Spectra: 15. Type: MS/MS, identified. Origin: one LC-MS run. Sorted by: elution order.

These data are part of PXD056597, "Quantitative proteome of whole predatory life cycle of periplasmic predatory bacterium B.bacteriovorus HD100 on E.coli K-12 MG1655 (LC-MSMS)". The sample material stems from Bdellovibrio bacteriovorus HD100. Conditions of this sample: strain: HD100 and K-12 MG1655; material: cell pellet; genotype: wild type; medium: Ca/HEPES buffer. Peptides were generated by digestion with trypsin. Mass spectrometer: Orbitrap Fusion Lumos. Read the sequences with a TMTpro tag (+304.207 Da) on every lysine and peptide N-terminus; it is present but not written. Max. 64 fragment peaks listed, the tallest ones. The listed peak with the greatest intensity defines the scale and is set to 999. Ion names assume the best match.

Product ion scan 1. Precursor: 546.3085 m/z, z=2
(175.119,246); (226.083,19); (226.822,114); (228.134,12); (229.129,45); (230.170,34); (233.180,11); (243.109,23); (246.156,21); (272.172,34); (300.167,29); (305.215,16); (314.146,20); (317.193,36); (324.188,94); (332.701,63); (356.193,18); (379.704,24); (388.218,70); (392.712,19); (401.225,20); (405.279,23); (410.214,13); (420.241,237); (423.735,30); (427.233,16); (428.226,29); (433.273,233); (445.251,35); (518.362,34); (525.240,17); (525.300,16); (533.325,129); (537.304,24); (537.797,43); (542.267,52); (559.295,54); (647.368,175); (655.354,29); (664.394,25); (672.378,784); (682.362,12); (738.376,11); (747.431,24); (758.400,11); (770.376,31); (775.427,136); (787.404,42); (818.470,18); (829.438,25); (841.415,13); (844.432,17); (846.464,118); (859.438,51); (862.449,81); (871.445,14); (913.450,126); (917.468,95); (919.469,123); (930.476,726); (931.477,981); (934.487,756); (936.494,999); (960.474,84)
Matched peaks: y1 +R = 175.119; y2 +A = 246.156; y3 +A = 317.193; y4 +Q = 445.251; y5 +N = 559.295; y6 +L = 672.378; b1 +D = 420.241; b2 +L = 533.325; b3 +N = 647.368; b4 +Q = 775.427; b5 +A = 846.464; y2-NH3 = 229.129; y3-NH3 = 300.167; y4-NH3 = 428.226; y5-NH3 = 542.267; y6-NH3 = 655.354; b4-NH3 = 758.400; b5-NH3 = 829.438; a4 = 747.431; a5 = 818.470; precursor-H2O++ = 537.304; precursor-NH3++ = 537.797; int(NQA) = 314.146; int(LNQ) = 356.193; int(LNQA) = 427.233; intact tag = 305.215
ID: DLNQAAR (99%)
Intensity explained: 32%
Neutral mass: 1090.602 Da

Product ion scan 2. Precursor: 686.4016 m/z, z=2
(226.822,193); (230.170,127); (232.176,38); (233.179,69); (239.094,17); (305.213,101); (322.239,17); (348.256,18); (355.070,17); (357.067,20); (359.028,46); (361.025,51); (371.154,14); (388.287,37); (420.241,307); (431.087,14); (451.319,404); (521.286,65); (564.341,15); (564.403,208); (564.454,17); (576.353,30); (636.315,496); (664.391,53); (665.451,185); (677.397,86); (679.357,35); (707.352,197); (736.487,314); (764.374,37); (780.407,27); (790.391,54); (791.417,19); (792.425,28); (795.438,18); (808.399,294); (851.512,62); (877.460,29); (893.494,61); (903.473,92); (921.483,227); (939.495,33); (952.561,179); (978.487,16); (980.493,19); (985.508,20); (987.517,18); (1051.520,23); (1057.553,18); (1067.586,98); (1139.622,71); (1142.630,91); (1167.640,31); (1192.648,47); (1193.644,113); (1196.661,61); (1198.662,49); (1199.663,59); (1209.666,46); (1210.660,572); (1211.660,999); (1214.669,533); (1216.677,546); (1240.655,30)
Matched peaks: y1 +K = 451.319; y2 +L = 564.403; y3 +T = 665.451; y4 +A = 736.487; y5 +D = 851.512; y6 +T = 952.561; b1 +D = 420.241; b2 +T = 521.286; b3 +D = 636.315; b4 +A = 707.352; b5 +T = 808.399; b6 +L = 921.483; b5-H2O = 790.391; b6-H2O = 903.473; a4 = 679.357; a5 = 780.407; a6 = 893.494; precursor-H2O++ = 677.397; intact tag = 305.213
ID: DTDATLK (99%)
Intensity explained: 43%
Neutral mass: 1370.789 Da

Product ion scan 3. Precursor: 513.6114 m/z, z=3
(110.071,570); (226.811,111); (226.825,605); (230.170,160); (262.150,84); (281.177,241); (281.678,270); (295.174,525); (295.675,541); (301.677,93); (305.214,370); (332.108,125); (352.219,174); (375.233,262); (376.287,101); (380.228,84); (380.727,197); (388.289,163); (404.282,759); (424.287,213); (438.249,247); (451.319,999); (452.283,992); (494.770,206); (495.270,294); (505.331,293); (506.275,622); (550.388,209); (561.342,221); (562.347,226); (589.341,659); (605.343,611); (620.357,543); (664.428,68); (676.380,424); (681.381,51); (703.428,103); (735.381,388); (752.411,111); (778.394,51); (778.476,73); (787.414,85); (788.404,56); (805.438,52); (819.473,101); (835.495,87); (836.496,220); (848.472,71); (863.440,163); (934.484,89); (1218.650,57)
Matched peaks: y2 +SR = 262.150; y3 +L = 375.233; y4 +M = 506.275; y5 +V = 605.343; y6 +A = 676.380; b1 +V = 404.282; b2 +T = 505.331; b3 +D = 620.357; b4 +D = 735.381; b5 +Q = 863.440; b6 +A = 934.484; y7-NH3 = 787.414; a1 = 376.287; int(TDD) = 332.108; intact tag = 305.214
ID: VTDDQAVMLSR (99%)
Intensity explained: 35%
Neutral mass: 1537.812 Da

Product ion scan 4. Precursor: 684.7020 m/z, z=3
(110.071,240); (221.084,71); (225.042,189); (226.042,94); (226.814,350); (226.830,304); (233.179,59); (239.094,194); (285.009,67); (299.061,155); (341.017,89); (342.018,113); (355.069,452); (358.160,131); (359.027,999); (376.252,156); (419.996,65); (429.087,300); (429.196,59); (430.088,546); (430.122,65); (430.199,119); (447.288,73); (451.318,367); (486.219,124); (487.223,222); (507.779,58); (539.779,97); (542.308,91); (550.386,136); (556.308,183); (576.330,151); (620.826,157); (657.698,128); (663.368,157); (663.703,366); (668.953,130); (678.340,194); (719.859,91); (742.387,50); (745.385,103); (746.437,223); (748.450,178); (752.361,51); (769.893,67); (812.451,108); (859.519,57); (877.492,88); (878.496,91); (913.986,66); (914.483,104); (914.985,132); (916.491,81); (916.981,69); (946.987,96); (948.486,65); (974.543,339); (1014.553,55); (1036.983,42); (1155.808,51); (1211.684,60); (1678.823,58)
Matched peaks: y1 +K = 451.318; y2 +V = 550.386; y4 +DM(ox) = 812.451; y6++ +HE = 539.779; b1 +A = 376.252; b2 +A = 447.288; b3 +E = 576.330; b5 +LG = 746.437; b6 +L = 859.519; b7 +D = 974.543; b8++ +H = 556.308; b9++ +E = 620.826; b10++ +D = 678.340; y4-CH4SO = 748.450; y5-CH4SO = 877.492; y6-CH4SO = 1014.553; y6-CH4SO++ = 507.779; precursor-CH4SO+++ = 663.368; imm(H) = 110.071; precursor-CH4SO+++ M+1 = 663.703; y5-CH4SO M+1 = 878.496
ID: AAELGLDHEDM(ox)VK (99%)
Intensity explained: 36%
Neutral mass: 2051.084 Da

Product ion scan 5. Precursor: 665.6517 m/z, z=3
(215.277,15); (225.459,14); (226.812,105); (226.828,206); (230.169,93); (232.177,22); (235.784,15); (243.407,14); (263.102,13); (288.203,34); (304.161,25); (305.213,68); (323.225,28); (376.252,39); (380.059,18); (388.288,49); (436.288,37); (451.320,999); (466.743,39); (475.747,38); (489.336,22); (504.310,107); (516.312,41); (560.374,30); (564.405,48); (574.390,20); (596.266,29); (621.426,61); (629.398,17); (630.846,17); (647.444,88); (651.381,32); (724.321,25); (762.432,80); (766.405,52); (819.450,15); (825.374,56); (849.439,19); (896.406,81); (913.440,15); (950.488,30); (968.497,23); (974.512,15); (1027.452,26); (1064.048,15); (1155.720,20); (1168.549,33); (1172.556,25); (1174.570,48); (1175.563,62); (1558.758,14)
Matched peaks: y2 +ER = 304.161; y4 +YE = 596.266; y5 +Q = 724.321; y6 +T = 825.374; y7 +A = 896.406; y8 +M = 1027.452; b1 +A = 376.252; b2 +Q = 504.310; b3 +F = 651.381; b4 +D = 766.405; b6 +TT = 968.497; b5-H2O = 849.439; b6-H2O = 950.488; intact tag = 305.213
ID: AQFDTTMATQYEER (99%)
Intensity explained: 20%
Neutral mass: 1993.933 Da

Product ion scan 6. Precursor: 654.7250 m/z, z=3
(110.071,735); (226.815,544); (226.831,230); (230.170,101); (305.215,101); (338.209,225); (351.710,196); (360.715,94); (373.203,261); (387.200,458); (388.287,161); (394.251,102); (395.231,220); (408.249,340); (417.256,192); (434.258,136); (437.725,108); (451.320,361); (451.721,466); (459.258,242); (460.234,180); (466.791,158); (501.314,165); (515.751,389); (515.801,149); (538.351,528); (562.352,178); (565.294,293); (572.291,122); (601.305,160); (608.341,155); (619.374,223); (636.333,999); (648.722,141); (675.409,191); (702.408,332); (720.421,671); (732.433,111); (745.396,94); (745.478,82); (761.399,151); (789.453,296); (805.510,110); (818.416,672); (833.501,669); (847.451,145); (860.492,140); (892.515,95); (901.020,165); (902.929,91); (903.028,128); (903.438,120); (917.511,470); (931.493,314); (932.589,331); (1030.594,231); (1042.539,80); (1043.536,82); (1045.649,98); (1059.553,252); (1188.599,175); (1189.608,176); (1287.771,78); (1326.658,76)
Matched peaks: y1 +K = 451.320; y2 +S = 538.351; y3 +H = 675.409; y3++ = 338.209; y4 +G = 732.433; y5 +G = 789.453; y5++ = 395.231; y6 +A = 860.492; y7 +G = 917.511; y7++ = 459.258; y8 +L = 1030.594; y8++ = 515.801; b3 +SVA = 562.352; b4 +G = 619.374; b5 +T = 720.421; b6 +I = 833.501; b8 +VL = 1045.649; b5-H2O = 702.408; a6 = 805.510; precursor-H2O+++ = 648.722; imm(H) = 110.071; intact tag = 305.215
ID: SVAGTIVLGAGGHSK (99%)
Intensity explained: 41%
Neutral mass: 1961.153 Da

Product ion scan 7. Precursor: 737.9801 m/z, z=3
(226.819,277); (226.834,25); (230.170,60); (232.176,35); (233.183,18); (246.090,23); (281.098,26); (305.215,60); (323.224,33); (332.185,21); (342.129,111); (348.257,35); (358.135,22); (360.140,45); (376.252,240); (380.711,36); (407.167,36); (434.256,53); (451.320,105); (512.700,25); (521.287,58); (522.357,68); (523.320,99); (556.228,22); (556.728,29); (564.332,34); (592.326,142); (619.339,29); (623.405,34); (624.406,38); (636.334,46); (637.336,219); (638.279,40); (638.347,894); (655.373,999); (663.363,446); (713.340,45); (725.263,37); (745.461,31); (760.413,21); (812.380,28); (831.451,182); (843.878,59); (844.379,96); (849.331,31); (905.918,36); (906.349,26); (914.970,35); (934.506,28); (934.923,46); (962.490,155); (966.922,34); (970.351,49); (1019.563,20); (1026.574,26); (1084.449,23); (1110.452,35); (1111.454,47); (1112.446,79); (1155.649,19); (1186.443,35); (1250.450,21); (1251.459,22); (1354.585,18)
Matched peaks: y2 +MM = 281.098; y13 = 1250.450; b1 +E = 434.256; b2 +S = 521.287; b3 +A = 592.326; b4 +A = 663.363; b5 +P = 760.413; b6 +A = 831.451; b7 +M = 962.490; b12++ = 713.340; b15++ +M(ox)GG = 843.878; y13-CH4SO = 1186.443; a3 = 564.332; int(GGM) = 246.090; int(PGHD) = 407.167; intact tag = 305.215; b15++ M+1 = 844.379; y13 M+1 = 1251.459
ID: ESAAPAMPGHDGM(ox)GGMGGMM (90%) / ESAAPAMPGHDGMGGM(ox)GGMM (5%)
Intensity explained: 26%
Neutral mass: 2210.918 Da

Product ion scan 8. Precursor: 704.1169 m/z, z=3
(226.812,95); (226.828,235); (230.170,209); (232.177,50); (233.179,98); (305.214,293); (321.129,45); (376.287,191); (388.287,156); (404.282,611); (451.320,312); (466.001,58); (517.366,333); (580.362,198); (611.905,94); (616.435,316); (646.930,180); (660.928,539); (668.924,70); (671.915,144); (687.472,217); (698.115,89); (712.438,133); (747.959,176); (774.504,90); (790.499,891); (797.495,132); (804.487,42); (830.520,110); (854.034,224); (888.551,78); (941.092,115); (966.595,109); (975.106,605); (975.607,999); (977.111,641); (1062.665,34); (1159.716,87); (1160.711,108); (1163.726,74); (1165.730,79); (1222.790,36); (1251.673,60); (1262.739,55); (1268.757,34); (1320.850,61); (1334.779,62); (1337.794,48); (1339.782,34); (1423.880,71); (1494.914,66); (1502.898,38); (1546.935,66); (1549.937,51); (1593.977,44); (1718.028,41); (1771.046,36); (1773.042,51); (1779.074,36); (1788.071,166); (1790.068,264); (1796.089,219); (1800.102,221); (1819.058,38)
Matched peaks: y1 +K = 451.320; y2 +E = 580.362; y4 +PL = 790.499; y5 +K = 1222.790; y5++ = 611.905; y6++ +N = 668.924; y7 +S = 1423.880; y7++ = 712.438; y8 +A = 1494.914; y8++ = 747.959; y9 +V = 1593.977; y9++ = 797.495; y10++ +I = 854.034; b1 +V = 404.282; b2 +I = 517.366; b3 +V = 616.435; b4 +A = 687.472; b5 +S = 774.504; b6 +N = 888.551; b7 +K = 1320.850; b7++ = 660.928; b10++ +PLE = 830.520; a1 = 376.287; precursor-H2O+++ = 698.115; intact tag = 305.214
ID: VIVASNKPLEK (99%)
Intensity explained: 49%
Neutral mass: 2109.329 Da

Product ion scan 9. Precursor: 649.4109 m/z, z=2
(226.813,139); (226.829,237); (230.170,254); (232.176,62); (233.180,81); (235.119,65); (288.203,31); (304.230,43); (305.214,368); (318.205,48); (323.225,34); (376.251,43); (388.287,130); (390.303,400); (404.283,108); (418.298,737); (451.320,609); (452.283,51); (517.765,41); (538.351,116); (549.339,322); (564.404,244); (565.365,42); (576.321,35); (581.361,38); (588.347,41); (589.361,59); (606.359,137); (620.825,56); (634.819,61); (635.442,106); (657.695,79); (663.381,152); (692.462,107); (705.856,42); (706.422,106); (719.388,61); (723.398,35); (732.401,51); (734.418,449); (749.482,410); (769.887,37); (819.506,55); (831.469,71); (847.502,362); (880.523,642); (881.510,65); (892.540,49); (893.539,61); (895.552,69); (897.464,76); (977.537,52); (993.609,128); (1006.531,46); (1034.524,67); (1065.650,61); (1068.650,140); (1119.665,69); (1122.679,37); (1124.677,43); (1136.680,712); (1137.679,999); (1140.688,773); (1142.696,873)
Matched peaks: y1 +K = 451.320; y2 +L = 564.404; y3 +A = 635.442; y4 +G = 692.462; y5 +G = 749.482; y6 +M = 880.523; b1 +I = 418.298; b2 +M = 549.339; b3 +G = 606.359; b4 +G = 663.381; b5 +A = 734.418; b6 +L = 847.502; b3-H2O = 588.347; a1 = 390.303; a5 = 706.422; a6 = 819.506; intact tag = 305.214
ID: IMGGALK (99%)
Intensity explained: 45%
Neutral mass: 1296.807 Da

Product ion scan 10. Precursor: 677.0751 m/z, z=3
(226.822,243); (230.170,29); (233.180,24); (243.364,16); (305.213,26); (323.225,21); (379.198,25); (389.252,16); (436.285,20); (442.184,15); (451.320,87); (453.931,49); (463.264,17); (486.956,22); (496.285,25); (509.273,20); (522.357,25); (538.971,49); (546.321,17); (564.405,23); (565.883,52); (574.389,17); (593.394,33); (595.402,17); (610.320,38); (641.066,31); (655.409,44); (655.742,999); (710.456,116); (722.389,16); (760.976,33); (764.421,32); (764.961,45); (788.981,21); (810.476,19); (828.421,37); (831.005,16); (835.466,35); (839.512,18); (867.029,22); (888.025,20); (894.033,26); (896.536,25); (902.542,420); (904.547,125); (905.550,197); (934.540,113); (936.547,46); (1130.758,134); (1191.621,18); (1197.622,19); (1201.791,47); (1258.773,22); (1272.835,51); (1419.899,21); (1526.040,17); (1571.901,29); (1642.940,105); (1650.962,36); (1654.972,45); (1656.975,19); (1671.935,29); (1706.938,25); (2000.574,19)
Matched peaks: y3 +TLR = 389.252; y7 = 1130.758; y7++ = 565.883; y8 +A = 1201.791; y9 +A = 1272.835; y10 +F = 1419.899; y10++ = 710.456; y11++ +T = 760.976; b2 +GM(ox) = 509.273; b3 +T = 610.320; b5 +FA = 828.421; y12-NH3 = 1650.962; b3-CH4SO = 546.321; b6-CH4SO = 835.466; precursor-CH4SO+++ = 655.742; intact tag = 305.213
ID: GM(ox)TFAAPIKVTLR (90%)
Intensity explained: 42%
Neutral mass: 2028.203 Da

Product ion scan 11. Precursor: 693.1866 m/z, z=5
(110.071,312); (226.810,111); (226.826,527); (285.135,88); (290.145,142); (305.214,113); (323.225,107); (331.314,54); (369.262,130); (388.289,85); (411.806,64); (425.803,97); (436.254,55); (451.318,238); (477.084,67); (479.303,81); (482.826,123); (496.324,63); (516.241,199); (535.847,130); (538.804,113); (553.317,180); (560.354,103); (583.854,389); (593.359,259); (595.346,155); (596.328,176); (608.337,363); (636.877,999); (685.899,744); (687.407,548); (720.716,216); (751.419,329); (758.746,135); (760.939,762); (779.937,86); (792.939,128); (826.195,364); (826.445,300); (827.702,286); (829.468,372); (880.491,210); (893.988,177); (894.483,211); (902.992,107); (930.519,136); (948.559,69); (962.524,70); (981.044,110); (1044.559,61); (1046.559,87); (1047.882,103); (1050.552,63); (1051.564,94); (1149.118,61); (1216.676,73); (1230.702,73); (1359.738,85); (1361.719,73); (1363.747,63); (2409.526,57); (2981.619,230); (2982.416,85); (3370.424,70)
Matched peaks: y2 +DR = 290.145; y4 +PE = 516.241; y6++ +QK = 538.804; y7++ +L = 595.346; y9++ +AI = 687.407; y10++ +F = 760.939; y11++ +H = 829.468; y11+++ = 553.317; y13++ +TT = 930.519; y14++ +T = 981.044; y15++ +M = 1046.559; b1++ +K = 369.262; b2++ +I = 425.803; b3++ +N = 482.826; b5++ +SD = 583.854; b7++ +FG = 685.899; b8++ +M = 751.419; b11++ +TTT = 902.992; b14+++ +HFA = 720.716; b9-H2O++ = 792.939; b11-H2O++ = 893.988; b11-NH3++ = 894.483; b12-H2O++ = 962.524; int(HF) = 285.135; imm(H) = 110.071; intact tag = 305.214
ID: KINSDFGMTTTHFAILQKPEDR (99%)
Intensity explained: 50%
Neutral mass: 3460.897 Da

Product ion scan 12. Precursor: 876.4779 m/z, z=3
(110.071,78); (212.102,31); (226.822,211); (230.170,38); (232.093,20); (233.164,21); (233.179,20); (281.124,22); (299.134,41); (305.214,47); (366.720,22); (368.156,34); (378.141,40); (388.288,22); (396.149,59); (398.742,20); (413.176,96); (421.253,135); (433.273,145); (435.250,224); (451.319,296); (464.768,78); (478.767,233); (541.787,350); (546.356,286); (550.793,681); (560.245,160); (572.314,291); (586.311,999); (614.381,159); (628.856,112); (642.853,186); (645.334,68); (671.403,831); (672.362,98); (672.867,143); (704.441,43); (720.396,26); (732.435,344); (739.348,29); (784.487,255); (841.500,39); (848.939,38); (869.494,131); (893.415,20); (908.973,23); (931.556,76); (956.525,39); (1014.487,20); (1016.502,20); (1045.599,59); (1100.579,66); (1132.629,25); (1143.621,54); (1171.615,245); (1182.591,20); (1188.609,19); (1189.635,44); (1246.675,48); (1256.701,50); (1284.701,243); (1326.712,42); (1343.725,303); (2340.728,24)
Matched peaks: y1 +K = 451.319; y2 +Y = 614.381; y3 +G = 671.403; y4 +I = 784.487; y5 +F = 931.556; y6 +N = 1045.599; y7 +S = 1132.629; y9 +GG = 1246.675; y10 +P = 1343.725; y10++ = 672.362; b1 +Q = 433.273; b2 +I = 546.356; b3 +W = 732.435; b4 +H = 869.494; b4++ = 435.250; b5 +S = 956.525; b5++ = 478.767; b7 +SG = 1100.579; b7++ = 550.793; b8 +A = 1171.615; b8++ = 586.311; b9 +I = 1284.701; b9++ = 642.853; b14++ = 848.939; y11-NH3++ = 720.396; b7-H2O++ = 541.787; a3 = 704.441; a4 = 841.500; a8 = 1143.621; a9 = 1256.701; int(PGG) = 212.102; int(SSG) = 232.093; int(PGGS) = 299.134; int(PGGSN) = 413.176; int(PGGSNF) = 560.245; imm(H) = 110.071; intact tag = 305.214; y10++ M+1 = 672.867
ID: QIWHSSGAIPGGSNFIGYK (99%)
Intensity explained: 83%
Neutral mass: 2626.412 Da

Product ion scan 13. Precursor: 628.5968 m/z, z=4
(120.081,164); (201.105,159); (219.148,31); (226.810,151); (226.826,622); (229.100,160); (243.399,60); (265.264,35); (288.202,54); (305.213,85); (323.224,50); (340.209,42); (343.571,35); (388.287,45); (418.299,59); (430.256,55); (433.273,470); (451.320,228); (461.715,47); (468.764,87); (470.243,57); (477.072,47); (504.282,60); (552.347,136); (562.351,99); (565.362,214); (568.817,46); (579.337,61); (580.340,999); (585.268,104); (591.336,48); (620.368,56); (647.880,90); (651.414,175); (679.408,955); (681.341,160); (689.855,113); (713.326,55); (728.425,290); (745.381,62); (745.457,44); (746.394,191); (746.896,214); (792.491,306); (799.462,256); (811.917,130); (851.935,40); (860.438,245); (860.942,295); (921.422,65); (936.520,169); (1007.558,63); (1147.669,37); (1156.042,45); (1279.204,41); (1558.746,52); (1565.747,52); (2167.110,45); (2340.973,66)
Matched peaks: y1 +K = 451.320; y2 +N = 565.362; y3 +Y = 728.425; y4 +A = 799.462; y5 +H = 936.520; y5++ = 468.764; y6 +A = 1007.558; y6++ = 504.282; y9++ +QDQ = 689.855; y10++ +I = 746.394; y11++ +M = 811.917; y12++ +P = 860.438; b1 +Q = 433.273; b2 +F = 580.340; b3 +V = 679.408; b4 +I = 792.491; y9-NH3++ = 681.341; y12-NH3++ = 851.935; a2 = 552.347; a3 = 651.414; int(PM-CO) = 201.105; int(PM) = 229.100; int(PMIQ) = 470.243; int(PMIQD) = 585.268; int(PMIQDQ) = 713.326; imm(F) = 120.081; intact tag = 305.213; y10++ M+1 = 746.896; y12++ M+1 = 860.942
ID: QFVIPMIQDQAHAYNK (99%)
Intensity explained: 75%
Neutral mass: 2510.358 Da

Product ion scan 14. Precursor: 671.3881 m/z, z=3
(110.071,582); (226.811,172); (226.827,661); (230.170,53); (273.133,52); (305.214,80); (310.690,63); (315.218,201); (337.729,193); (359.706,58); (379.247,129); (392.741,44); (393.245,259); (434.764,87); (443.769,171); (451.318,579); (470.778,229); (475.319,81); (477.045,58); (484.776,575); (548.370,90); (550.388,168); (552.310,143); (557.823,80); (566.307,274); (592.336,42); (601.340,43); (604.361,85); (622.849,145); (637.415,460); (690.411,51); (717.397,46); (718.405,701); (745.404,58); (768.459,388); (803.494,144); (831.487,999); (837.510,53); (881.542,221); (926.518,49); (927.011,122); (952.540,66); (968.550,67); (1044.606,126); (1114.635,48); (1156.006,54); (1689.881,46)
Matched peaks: y1 +K = 451.318; y2 +V = 550.388; y3 +S = 637.415; y4 +M = 768.459; y5 +L = 881.542; y6 +Y = 1044.606; b2 +GL = 475.319; b3 +E = 604.361; b4 +N = 718.405; b5 +L = 831.487; b6 +H = 968.550; b6++ = 484.776; b7++ +Y = 566.307; b8++ +L = 622.849; a4 = 690.411; a5 = 803.494; imm(H) = 110.071; intact tag = 305.214
ID: GLENLHYLMSVK (99%)
Intensity explained: 63%
Neutral mass: 2011.142 Da

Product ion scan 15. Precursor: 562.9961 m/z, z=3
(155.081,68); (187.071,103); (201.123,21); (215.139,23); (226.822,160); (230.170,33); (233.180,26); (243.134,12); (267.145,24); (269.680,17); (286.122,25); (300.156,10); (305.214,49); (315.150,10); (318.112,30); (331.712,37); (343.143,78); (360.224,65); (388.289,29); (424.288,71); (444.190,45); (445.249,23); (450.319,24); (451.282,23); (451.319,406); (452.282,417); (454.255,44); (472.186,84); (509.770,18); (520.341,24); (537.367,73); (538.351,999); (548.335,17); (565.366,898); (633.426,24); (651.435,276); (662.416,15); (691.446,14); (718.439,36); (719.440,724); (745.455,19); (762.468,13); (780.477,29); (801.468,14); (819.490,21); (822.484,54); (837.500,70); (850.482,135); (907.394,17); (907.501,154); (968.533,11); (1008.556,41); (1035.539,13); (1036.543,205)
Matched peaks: y1 +K = 451.319; y2 +S = 538.351; y2++ = 269.680; y3 +L = 651.435; y4 +E = 780.477; y5 +G = 837.500; y6 +M = 968.533; b1 +F = 452.282; b2 +L = 565.366; b3 +P = 662.416; b4 +G = 719.440; b5 +M = 850.482; b6 +G = 907.501; b7 +E = 1036.543; y2-H2O = 520.341; y3-H2O = 633.426; y4-H2O = 762.468; y5-H2O = 819.490; a1 = 424.288; a2 = 537.367; a4 = 691.446; a5 = 822.484; a7 = 1008.556; int(PG) = 155.081; int(GE) = 187.071; int(LS) = 201.123; int(EL-CO) = 215.139; int(EL) = 243.134; int(PGM) = 286.122; int(GEL) = 300.156; int(MGE) = 318.112; int(PGMG) = 343.143; int(PGMGE) = 472.186; intact tag = 305.214
ID: FLPGMGELSK (99%)
Intensity explained: 88%
Neutral mass: 1685.966 Da